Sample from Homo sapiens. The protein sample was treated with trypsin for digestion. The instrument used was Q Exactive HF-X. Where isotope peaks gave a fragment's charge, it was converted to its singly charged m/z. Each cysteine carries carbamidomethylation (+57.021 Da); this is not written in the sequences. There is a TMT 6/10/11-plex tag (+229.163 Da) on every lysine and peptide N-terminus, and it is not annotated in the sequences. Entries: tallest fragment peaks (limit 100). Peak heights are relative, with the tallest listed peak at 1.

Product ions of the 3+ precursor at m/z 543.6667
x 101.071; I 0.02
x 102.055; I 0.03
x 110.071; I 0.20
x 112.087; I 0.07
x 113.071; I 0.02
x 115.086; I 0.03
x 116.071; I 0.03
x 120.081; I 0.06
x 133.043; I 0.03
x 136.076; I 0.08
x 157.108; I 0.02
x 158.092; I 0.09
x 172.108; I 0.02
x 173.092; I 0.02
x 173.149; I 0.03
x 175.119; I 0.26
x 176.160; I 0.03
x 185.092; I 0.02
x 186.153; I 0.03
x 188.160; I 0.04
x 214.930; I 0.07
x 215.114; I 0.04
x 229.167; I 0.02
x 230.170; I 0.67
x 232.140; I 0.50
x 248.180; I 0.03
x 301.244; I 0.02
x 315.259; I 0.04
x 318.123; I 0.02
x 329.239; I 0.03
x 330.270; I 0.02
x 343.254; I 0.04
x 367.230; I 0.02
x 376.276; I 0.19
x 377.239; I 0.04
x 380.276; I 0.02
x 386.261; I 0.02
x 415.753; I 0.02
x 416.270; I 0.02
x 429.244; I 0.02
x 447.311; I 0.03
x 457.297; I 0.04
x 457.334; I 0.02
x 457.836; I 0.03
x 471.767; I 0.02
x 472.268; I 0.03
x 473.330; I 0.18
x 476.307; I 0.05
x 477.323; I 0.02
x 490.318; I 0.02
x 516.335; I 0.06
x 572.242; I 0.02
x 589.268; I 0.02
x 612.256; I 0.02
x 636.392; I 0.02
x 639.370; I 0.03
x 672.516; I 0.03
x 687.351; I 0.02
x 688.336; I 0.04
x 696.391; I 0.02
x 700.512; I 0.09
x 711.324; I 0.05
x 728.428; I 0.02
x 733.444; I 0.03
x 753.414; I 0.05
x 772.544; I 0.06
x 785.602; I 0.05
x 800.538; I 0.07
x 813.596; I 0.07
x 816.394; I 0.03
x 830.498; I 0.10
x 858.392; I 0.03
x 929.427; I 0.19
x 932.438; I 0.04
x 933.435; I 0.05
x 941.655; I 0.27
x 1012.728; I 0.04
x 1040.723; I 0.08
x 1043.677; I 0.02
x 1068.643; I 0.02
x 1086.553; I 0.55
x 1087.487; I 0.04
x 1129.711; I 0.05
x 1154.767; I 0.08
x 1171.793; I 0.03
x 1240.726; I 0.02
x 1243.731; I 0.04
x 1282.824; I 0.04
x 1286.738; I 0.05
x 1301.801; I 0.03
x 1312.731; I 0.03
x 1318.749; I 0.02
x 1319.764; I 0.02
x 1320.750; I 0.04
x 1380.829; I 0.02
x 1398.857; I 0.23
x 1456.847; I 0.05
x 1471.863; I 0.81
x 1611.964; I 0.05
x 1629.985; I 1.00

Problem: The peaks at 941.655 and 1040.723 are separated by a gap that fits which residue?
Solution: The two peaks differ by 99.068; this matches valine (V), residue mass 99.068.

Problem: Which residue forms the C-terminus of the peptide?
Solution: R, arginine.

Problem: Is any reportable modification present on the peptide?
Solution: No, none to report.

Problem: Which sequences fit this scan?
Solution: LKLQVNQDGR - near certain, 99%

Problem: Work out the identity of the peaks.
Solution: 101.071 is immonium Q; 112.087 is immonium R-NH3; 157.108 is y1-H2O; 158.092 is y1-NH3; 175.119 is y1; 215.114 is y2-NH3; 230.170 is intact tag; 232.140 is y2; 315.259 is a1; 343.254 is b1; 572.242 is y5-NH3; 589.268 is y5; 672.516 is a2; 688.336 is y6; 700.512 is b2; 785.602 is a3; 813.596 is b3; 816.394 is y7; 941.655 is b4; 1012.728 is a5; 1040.723 is b5; 1154.767 is b6; 1282.824 is b7; 1286.738 is y9; 1380.829 is b8-NH3

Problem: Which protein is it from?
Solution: 1-phosphatidylinositol 4,5-bisphosphate phosphodiesterase beta-3 (PLCB3, Q01970), residues 160 to 169.

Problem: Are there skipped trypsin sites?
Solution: The enzyme failed to cut after K2, giving a count of 1.

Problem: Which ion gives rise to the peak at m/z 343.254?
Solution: The signal at m/z 343.254 is annotated b1: the first residue (L), charge 1+.

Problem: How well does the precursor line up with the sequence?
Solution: The calculated m/z equals 543.6665; accordingly, the error equals +0.5 ppm.